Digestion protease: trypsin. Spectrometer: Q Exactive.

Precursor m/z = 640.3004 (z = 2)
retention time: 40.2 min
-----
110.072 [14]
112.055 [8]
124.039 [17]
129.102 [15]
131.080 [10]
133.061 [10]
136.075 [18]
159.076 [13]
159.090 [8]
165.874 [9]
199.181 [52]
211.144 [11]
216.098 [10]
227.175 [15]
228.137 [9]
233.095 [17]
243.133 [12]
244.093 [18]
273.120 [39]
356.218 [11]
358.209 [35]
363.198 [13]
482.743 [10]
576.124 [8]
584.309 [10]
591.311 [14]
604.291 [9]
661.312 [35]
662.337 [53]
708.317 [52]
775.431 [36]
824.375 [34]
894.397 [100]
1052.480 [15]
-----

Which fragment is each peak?
363.20 is y3 +TSR | 708.32 is y6 +TED | 894.40 is y7 +W | 159.08 is b2 +SA | 216.10 is b3 +G | 273.12 is b4 +G | 131.08 is a2 | 159.09 is imm. W

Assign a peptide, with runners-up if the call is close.
SAGGIWTEDTSR, very strong
Probably co-isolated: IIEVYGPESSGK [z=2] - 227.18 is b2 | 356.22 is b3 | 604.29 is y6 | 661.31 is y7 | 824.38 is y8